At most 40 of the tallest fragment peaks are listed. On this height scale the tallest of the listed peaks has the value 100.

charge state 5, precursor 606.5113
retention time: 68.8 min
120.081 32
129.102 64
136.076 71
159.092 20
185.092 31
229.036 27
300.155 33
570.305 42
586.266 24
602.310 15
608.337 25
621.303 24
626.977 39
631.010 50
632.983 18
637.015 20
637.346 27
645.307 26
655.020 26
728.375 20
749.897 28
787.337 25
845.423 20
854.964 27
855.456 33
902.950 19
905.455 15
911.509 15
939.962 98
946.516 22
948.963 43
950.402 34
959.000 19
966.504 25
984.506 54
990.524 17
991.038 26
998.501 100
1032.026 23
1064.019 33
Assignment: KGADINAPDKHHITPLLSAVYEGHVSC[Carbamidomethyl]V 0.90
Modified residues: carbamidomethylation on C27
Theoretical neutral mass: 3027.5236 Da
Intensity explained: 30%
Cleavages seen: 7 of 27
Protein's organism: Homo sapiens
Precursor neutral mass: 3027.520 Da
Matched peaks:
787.337	y(7)
950.402	y(8)
749.897	b(14)²⁺
854.964	b(16)²⁺
570.305	b(16)³⁺
911.509	b(17)²⁺
637.015	b(18)³⁺
990.524	b(19)²⁺
120.081	b(3)-H2O²⁺
946.516	b(18)-NH3²⁺
300.155	int. ADI
136.076	immonium Y
637.346	b(18)³⁺ isotope

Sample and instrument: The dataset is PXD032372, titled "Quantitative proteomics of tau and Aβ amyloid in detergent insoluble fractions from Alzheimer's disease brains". Sample from Homo sapiens. Recorded for this sample: material: frontal cortex; clinical group: Alzheimer's disease. Proteolytic enzyme: Lys-N. Fragmentation by HCD; spectra measured on Orbitrap Eclipse.